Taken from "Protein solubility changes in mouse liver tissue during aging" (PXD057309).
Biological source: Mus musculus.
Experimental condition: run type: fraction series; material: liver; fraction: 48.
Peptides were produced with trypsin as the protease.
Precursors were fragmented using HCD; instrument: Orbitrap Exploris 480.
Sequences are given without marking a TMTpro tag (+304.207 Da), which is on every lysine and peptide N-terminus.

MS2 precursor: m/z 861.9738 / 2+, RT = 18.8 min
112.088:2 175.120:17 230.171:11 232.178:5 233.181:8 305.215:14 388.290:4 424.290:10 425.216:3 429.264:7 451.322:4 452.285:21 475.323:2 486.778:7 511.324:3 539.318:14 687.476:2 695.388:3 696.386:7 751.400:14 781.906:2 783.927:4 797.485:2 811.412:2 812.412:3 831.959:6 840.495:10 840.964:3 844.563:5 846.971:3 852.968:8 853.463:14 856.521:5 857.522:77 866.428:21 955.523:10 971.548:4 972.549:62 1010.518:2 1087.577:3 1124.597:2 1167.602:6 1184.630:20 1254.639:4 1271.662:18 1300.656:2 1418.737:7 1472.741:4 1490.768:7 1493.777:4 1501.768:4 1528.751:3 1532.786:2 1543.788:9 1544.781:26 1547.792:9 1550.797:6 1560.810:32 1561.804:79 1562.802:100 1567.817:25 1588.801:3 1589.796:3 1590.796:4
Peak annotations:
175.120: y1
425.216: y3
857.522: y4
429.264: y4++
972.549: y5
486.778: y5++
1087.577: y6
1184.630: y7
1271.662: y8
452.285: b1
539.318: b2
751.400: b4
866.428: b5
840.495: y4-NH3
955.523: y5-NH3
1167.602: y7-NH3
1254.639: y8-NH3
424.290: a1
511.324: a2
852.968: p-H2O++
853.463: p-NH3++
1010.518: internal PDDKYS
112.088: immonium R-NH3
305.215: whole tag
ID: FSPDDKYSR (confident, 99%)
Molecular formula: C65[13C]14H121N15[15N]4O23 | Calculated mass: 1721.9234 Da | Backbone bonds with an ion: 7 of 8 | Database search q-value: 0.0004 | Organism: Mus musculus | Neutral mass: 1721.933 Da | Order taken from the database: Y7-S8